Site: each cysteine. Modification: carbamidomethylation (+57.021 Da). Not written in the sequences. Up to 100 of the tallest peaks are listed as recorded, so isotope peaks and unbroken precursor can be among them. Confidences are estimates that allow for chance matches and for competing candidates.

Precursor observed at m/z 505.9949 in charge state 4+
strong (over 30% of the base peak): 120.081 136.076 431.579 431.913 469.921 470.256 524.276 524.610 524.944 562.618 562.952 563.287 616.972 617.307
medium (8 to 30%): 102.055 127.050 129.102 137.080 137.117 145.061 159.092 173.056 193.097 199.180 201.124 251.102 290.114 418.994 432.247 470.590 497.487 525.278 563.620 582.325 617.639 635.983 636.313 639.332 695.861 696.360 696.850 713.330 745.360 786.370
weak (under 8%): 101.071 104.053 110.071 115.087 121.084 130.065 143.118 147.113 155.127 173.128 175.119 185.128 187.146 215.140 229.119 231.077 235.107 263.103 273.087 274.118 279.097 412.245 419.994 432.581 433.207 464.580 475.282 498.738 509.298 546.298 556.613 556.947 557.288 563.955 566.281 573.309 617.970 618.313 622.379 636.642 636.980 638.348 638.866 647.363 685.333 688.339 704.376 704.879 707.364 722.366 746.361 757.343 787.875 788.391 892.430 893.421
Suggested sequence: DGYDYDGYRLRVEFPR [90%]
Mods: none | Chemical formula: C91H129N25O28 | Monoisotopic mass: 2019.9439 Da | Intensity explained: 74% | Organism: Homo sapiens
Identified fragments:
136.076 imm(Y)
562.952 y(13)+++ 13C
562.618 y(13)+++
524.610 y(12)+++ 13C
524.276 y(12)+++
431.579 y(10)+++
563.287 y(13)+++ 13C2
431.913 y(10)+++ 13C
120.081 imm(F)
617.307 y(14)+++ 13C
524.944 y(12)+++ 13C2
469.921 y(11)+++
616.972 y(14)+++
470.256 y(11)+++ 13C
201.124 int VE-CO
432.247 y(10)+++ 13C2
617.639 y(14)+++ 13C2
563.620 y(13)+++ 13C3
636.313 y(15)+++ 13C
145.061 a(2)+
470.590 y(11)+++ 13C2
696.360 y(11)-NH3++ 13C
695.861 y(11)-NH3++
251.102 int YD-CO
173.056 b(2)+
525.278 y(12)+++ 13C3
635.983 y(15)+++
102.055 imm(E)
137.080 imm(Y) 13C
175.119 y(1)+
432.581 y(10)+++ 13C3
229.119 int VE
704.376 y(11)++
636.642 y(15)+++ 13C2
617.970 y(14)+++ 13C3
279.097 int YD
638.348 y(10)-NH3++
636.980 y(15)+++ 13C3
704.879 y(11)++ 13C
121.084 imm(F) 13C

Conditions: The biological source of the sample is Homo sapiens. Sample details: material: FFPE prostate tissue; extract: whole cell protein extract; method: super-SILAC spike-in, SAX fractionation, Q Exactive. Digestion was done with trypsin. The experiment used HCD for fragmentation.